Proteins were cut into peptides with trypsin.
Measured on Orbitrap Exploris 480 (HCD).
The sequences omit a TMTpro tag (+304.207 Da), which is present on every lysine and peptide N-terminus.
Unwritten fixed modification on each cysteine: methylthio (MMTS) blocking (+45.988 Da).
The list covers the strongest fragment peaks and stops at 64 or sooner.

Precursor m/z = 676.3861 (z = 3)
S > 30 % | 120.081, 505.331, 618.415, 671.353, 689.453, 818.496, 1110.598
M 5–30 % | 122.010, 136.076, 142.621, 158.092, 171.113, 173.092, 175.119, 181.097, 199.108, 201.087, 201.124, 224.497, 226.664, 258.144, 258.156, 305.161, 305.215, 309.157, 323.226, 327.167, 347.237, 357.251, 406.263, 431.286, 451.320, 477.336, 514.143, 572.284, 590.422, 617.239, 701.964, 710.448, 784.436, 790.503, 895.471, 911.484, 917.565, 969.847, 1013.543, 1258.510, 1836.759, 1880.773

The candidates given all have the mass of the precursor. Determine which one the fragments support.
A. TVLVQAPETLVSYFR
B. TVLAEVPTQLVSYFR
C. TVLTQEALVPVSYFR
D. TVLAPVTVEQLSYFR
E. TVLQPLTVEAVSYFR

Which one? B, TVLAEVPTQLVSYFR. Counting the matched b and y ions gives 7 for A, 12 for B, 6 for C, 6 for D and 6 for E.

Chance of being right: 99%
Peaks accounted for:
| m/z | ion |
|---|---|
| 120.081 | immonium F |
| 136.076 | immonium Y |
| 158.092 | y1-NH3 |
| 171.113 | int PT-CO |
| 173.092 | int AE-CO |
| 175.119 | y1 |
| 181.097 | int PT-H2O |
| 199.108 | int PT |
| 201.087 | int AE |
| 305.161 | y2-NH3 |
| 305.215 | whole tag |
| 309.157 | int PTQ-H2O |
| 327.167 | int PTQ |
| 406.263 | b1 |
| 477.336 | a2 |
| 505.331 | b2 |
| 572.284 | y4 |
| 590.422 | a3 |
| 618.415 | b3 |
| 671.353 | y5 |
| 689.453 | b4 |
| 784.436 | y6 |
| 790.503 | a5 |
| 818.496 | b5 |
| 895.471 | y7-NH3 |
| 917.565 | b6 |
| 1013.543 | y8 |
| 1110.598 | y9 |